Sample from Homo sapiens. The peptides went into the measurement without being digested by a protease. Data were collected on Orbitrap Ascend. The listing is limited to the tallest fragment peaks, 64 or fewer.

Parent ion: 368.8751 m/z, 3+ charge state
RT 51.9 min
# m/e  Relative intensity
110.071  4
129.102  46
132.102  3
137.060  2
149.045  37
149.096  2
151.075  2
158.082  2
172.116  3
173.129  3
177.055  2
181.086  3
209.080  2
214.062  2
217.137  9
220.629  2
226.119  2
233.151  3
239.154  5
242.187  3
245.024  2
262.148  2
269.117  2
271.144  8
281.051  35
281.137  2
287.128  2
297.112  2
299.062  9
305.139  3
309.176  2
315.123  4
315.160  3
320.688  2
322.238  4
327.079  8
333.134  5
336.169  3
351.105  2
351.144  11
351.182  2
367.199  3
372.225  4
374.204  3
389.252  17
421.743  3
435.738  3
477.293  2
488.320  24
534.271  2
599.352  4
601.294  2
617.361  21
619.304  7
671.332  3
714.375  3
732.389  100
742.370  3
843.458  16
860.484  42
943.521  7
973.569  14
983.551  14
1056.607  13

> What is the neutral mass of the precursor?
(m/z − 1.00728) × 3 = 1103.603 Da.

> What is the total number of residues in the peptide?
Residues: 9.

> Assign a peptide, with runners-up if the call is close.
MLKDEVRTL
Assignment confidence: secure, 99%

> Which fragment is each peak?
m/z 132.102: y1
m/z 217.137: a2
m/z 233.151: y2
m/z 242.187: int(LK)
m/z 372.225: y3-NH3
m/z 389.252: y3
m/z 421.743: y7-H2O++
m/z 488.320: y4
m/z 599.352: y5-H2O
m/z 617.361: y5
m/z 714.375: y6-H2O
m/z 732.389: y6
m/z 843.458: y7-NH3
m/z 860.484: y7
m/z 973.569: y8

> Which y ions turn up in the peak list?
y1, y2, y3, y4, y5, y6, y7 and y8.

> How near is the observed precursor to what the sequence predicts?
theoretical_mz=368.8742; error=+2.3 ppm.

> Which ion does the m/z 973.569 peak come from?
At m/z 973.569 the ion is y8, which denotes the last 8 residues (LKDEVRTL), charge 1+.